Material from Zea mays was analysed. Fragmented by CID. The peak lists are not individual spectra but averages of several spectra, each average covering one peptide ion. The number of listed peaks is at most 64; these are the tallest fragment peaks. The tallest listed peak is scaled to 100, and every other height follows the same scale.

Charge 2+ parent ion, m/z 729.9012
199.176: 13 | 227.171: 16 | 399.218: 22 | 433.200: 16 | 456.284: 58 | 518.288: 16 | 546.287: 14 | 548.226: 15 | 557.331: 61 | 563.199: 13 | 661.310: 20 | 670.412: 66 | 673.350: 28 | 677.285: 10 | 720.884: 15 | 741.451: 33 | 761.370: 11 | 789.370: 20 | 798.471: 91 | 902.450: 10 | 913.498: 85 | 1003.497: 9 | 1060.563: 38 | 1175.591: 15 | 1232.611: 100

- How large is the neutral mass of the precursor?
  1457.788 Da, obtained as 2 × (m/z − 1.00728).

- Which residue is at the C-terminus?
  R, that is, arginine.

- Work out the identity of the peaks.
  199.18: a2; 227.17: b2; 399.22: b4; 433.20: internal-IGDF; 456.28: y4; 518.29: a5; 546.29: b5; 557.33: y5; 661.31: b6; 670.41: y6; 673.35: y13^2+; 720.88: p-18^2+; 741.45: y7; 761.37: a8; 789.37: b8; 798.47: y8; 902.45: b9; 913.50: y9; 1003.50: b10; 1060.56: y10; 1175.59: y11; 1232.61: y12

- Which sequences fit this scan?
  {"IIGDFDGALTPLAR": 0.99}

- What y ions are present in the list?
  y4, y5, y6, y7, y8, y9, y10, y11, y12 and y13.